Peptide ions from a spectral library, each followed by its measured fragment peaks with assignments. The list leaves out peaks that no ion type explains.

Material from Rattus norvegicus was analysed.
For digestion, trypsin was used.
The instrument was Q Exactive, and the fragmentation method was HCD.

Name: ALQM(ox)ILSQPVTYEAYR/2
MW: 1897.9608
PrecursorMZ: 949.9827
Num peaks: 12
157.133 13 a2
175.119 14 y1
185.128 17 b2
313.188 31 b3
389.185 14 int. LQM(ox)
460.218 55 b4
573.307 22 b5
998.493 100 y8
1126.543 19 y9
1213.578 81 y10
1326.660 83 y11
1586.785 15 y13
Confidence in the match: probable